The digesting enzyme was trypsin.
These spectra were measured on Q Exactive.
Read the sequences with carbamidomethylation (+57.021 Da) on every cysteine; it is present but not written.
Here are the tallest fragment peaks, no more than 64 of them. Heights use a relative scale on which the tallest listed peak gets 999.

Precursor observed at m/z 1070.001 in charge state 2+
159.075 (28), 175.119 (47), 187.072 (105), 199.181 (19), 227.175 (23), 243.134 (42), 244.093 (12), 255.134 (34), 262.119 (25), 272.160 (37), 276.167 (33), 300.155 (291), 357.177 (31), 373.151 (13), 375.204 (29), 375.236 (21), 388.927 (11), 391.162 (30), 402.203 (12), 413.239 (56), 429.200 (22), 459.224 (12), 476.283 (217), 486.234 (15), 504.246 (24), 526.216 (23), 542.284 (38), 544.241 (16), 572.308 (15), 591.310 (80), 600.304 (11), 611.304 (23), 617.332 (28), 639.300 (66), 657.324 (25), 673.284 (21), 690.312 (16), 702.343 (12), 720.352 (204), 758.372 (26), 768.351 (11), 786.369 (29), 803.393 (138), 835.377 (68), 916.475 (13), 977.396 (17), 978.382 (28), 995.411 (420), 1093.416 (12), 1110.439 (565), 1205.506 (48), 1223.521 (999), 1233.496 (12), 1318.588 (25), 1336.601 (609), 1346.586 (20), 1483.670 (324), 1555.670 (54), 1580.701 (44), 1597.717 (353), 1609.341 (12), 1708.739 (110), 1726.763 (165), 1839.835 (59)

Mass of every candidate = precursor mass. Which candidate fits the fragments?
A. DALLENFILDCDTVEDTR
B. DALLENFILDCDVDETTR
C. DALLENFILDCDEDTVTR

The peptide is DALLENFILDCDEDTVTR (C). Compare the matched b and y ions: 18 for A, 18 for B and 21 for C.

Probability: 99%
Marked peaks: 175.12 y1 | 276.17 y2 | 375.24 y3 | 476.28 y4 | 591.31 y5 | 720.35 y6 | 835.38 y7 | 995.41 y8 | 1110.44 y9 | 1223.52 y10 | 1336.60 y11 | 1483.67 y12 | 1597.72 y13 | 1726.76 y14 | 1839.84 y15 | 187.07 b2 | 300.16 b3 | 413.24 b4 | 542.28 b5 | 803.39 b7 | 916.48 b8 | 702.34 y6-H2O | 977.40 y8-H2O | 978.38 y8-NH3 | 1093.42 y9-NH3 | 1205.51 y10-H2O | 1318.59 y11-H2O | 1580.70 y13-NH3 | 1708.74 y14-H2O | 639.30 b6-NH3 | 786.37 b7-NH3 | 159.08 a2 | 272.16 a3 | 199.18 internal LL-CO | 227.18 internal LL | 243.13 internal LE | 244.09 internal EN | 262.12 internal NF | 357.18 internal LEN | 373.15 internal ENF-H2O | 375.20 internal NFI | 391.16 internal ENF | 504.25 internal LENF